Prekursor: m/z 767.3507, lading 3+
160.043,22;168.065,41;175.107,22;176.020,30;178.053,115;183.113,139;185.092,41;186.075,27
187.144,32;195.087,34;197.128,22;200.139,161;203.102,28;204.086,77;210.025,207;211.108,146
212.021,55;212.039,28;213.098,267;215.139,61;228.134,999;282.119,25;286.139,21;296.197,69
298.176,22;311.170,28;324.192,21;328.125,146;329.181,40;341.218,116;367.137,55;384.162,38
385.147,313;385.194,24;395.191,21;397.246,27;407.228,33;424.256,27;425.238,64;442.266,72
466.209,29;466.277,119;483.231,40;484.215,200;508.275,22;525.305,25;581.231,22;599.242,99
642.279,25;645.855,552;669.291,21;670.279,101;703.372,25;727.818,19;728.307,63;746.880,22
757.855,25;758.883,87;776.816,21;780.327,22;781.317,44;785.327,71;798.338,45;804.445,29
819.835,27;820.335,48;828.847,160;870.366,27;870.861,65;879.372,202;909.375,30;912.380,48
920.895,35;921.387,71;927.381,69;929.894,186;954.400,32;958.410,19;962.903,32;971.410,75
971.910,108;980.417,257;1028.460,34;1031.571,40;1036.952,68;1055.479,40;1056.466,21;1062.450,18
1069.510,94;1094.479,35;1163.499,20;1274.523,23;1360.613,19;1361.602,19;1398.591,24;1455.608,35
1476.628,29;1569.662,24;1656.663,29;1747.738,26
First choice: LNITTTSNGNNDKEQADVGN[Deamidated]GH
Confidence: 99%
Not ruled out: none
Elemental formula: C91H146N30O40; Error: -0.4 ppm; Bonds covered: 17 of 21; Protein match: Jabba, isoform B (Jabba, Q7K1Q6); Position in protein: 299-320; Taxon: Drosophila melanogaster; Stretches of unproven order: L1-N2, N10-D12, G21-H22
Marked peaks:
  228.13 b2
  385.15 y4
  213.10 y2
  980.42 y19++
  879.37 y17++
  484.22 y5
  929.89 y18++
  200.14 a2
  828.85 y16++
  211.11 b2-NH3
  328.13 y3
  341.22 b3
  971.91 y19-NH3++
  670.28 y7
  599.24 y6
  971.41 y19-H2O++
  442.27 b4
  785.33 y15++
  921.39 y18-NH3++
  927.38 y9
  1036.95 y20++
  870.86 y17-NH3++
  425.24 b4-NH3
  728.31 y14++
  215.14 int IT
  367.14 y4-H2O
  820.34 y16-NH3++
  798.34 y8
  781.32 y8-NH3
  185.09 int TT-H2O
  329.18 int NIT
  1055.48 y10
  1455.61 y14
  920.90 y18-H2O++
  195.09 y2-H2O
  187.14 int IT-CO
  909.38 y9-H2O
  203.10 int TT
  311.17 int NIT-H2O
  819.84 y16-H2O++
  424.26 b4-H2O
  870.37 y17-H2O++
  525.31 b5-H2O
  1569.66 y15
  1398.59 y13
  175.11 int TT-CO
  197.13 int IT-H2O
  780.33 y8-H2O
  581.23 y6-H2O
  776.82 y15-NH3++
  324.19 b3-NH3
  286.14 int ADV

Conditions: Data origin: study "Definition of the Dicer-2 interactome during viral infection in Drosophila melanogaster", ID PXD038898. The sample under study is from Drosophila melanogaster. The sample: material: whole adult flies; extract: anti-GFP immunoprecipitate. Enzyme used for proteolysis: trypsin. Source instrument: Q Exactive.